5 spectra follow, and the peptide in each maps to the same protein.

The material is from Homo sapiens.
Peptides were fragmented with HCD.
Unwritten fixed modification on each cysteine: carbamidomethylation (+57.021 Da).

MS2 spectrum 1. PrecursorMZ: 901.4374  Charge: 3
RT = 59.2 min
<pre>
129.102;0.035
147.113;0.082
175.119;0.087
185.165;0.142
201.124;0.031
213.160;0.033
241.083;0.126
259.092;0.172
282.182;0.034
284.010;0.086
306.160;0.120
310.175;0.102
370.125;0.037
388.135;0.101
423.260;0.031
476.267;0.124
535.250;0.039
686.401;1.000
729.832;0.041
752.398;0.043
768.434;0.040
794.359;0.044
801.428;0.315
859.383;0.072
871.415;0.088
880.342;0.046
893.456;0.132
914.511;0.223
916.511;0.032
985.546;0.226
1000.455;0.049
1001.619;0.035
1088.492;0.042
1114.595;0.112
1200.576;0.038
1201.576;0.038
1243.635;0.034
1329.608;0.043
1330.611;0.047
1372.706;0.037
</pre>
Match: (ac)-SLKGEDAEESLEEEEALDPLGIMR
Probability correct: 90%
Fragment assignments:
* 175.119 = y1
* 201.124 = int SL
* 241.083 = int EE-H2O
* 259.092 = int EE
* 306.160 = y2
* 370.125 = int EEE-H2O
* 388.135 = int EEE
* 476.267 = y4
* 686.401 = y6
* 801.428 = y7
* 859.383 = b15^2
* 914.511 = y8
* 985.546 = y9
* 1088.492 = b10
* 1114.595 = y10
* 1201.576 = b11
* 1243.635 = y11
* 1330.611 = b12

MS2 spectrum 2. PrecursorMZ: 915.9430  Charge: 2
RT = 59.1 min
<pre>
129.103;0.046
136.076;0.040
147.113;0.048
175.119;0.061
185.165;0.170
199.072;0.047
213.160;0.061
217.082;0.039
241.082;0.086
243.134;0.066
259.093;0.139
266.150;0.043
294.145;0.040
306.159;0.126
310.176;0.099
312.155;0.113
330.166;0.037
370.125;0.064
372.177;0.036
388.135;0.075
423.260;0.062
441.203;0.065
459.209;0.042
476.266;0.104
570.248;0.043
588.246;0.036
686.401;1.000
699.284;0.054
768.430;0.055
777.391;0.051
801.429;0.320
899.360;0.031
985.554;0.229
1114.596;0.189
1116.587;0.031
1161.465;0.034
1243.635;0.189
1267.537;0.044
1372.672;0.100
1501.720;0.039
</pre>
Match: ESLEEEEALDPLGIMR
Probability correct: 99%
Fragment assignments:
* 175.119 = y1
* 199.072 = b2-H2O
* 217.082 = b2
* 241.082 = int EE-H2O
* 243.134 = int LE
* 259.093 = int EE
* 306.159 = y2
* 312.155 = b3-H2O
* 330.166 = b3
* 370.125 = int EEE-H2O
* 372.177 = int LEE
* 388.135 = int EEE
* 459.209 = b4
* 476.266 = y4
* 588.246 = b5
* 686.401 = y6
* 699.284 = b6-H2O
* 801.429 = y7
* 899.360 = b8-H2O
* 985.554 = y9
* 1114.596 = y10
* 1243.635 = y11
* 1372.672 = y12
* 1501.720 = y13

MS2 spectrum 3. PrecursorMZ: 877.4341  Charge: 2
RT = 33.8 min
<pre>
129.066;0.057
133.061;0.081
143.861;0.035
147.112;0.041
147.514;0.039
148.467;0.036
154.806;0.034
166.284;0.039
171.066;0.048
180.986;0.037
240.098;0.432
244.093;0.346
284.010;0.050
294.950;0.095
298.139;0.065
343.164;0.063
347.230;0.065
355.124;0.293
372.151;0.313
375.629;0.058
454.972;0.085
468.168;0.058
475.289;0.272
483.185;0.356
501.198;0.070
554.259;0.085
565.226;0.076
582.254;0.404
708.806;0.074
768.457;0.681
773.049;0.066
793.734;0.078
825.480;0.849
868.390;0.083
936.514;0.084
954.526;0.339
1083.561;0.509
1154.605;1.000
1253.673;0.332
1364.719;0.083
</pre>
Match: EQDQVAEEGPPVQSLK
Probability correct: 99%
Fragment assignments:
* 147.112 = y1
* 240.098 = b2-H2O
* 244.093 = int QD
* 343.164 = int DQV
* 347.230 = y3
* 355.124 = b3-H2O
* 372.151 = int QDQ
* 475.289 = y4
* 483.185 = b4-H2O
* 501.198 = b4
* 582.254 = b5-H2O
* 768.457 = y7
* 825.480 = y8
* 936.514 = y9-H2O
* 954.526 = y9
* 1083.561 = y10
* 1154.605 = y11
* 1253.673 = y12
* 1364.719 = y13-NH3

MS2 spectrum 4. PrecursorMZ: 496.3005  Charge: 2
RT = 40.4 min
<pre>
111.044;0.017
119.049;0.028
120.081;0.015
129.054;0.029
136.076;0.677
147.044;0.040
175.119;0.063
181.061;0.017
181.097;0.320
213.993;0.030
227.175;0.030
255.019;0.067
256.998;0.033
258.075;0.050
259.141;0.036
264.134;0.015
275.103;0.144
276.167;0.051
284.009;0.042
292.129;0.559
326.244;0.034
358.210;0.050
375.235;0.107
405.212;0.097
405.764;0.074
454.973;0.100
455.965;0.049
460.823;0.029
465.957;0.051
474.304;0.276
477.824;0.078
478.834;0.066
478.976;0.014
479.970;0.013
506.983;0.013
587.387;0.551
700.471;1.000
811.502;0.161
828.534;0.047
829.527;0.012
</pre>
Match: YQILVVTR
Probability correct: 99%
Fragment assignments:
* 136.076 = immonium Y
* 175.119 = y1
* 227.175 = int IL
* 259.141 = y2-NH3
* 264.134 = a2
* 275.103 = b2-NH3
* 276.167 = y2
* 292.129 = b2
* 326.244 = int ILV
* 358.210 = y3-NH3
* 375.235 = y3
* 405.212 = b3
* 405.764 = y7-H2O^2
* 474.304 = y4
* 587.387 = y5
* 700.471 = y6
* 811.502 = y7-NH3
* 828.534 = y7

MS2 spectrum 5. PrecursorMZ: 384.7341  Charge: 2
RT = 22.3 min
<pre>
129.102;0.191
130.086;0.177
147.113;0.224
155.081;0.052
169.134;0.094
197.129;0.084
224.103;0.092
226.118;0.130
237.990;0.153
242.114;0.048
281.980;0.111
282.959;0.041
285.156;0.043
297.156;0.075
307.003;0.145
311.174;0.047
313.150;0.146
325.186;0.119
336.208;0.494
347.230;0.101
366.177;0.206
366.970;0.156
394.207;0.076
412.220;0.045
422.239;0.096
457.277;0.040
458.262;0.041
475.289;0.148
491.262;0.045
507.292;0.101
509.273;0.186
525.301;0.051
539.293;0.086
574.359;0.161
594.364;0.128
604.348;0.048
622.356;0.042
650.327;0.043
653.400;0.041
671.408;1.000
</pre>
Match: PPVQSLK
Probability correct: 99%
Fragment assignments:
* 129.102 = y1-H2O
* 130.086 = y1-NH3
* 147.113 = y1
* 169.134 = int PV-CO
* 197.129 = int PV
* 325.186 = int PVQ
* 336.208 = y6^2
* 347.230 = y3
* 412.220 = int PVQS
* 422.239 = b4
* 457.277 = y4-H2O
* 458.262 = y4-NH3
* 475.289 = y4
* 491.262 = b5-H2O
* 509.273 = b5
* 525.301 = int PVQSL
* 574.359 = y5
* 594.364 = a6
* 604.348 = b6-H2O
* 622.356 = b6
* 653.400 = y6-H2O
* 671.408 = y6

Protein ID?
HCLS1-binding protein 3 (HS1BP3, Q53T59).

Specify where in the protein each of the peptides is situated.
YQILVVTR (41-48), EQDQVAEEGPPVQSLK (172-187), PPVQSLK (181-187), SLKGEDAEESLEEEEALDPLGIMR (185-208), ESLEEEEALDPLGIMR (193-208).

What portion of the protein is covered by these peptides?
In residues: 45 of 392, or 11%.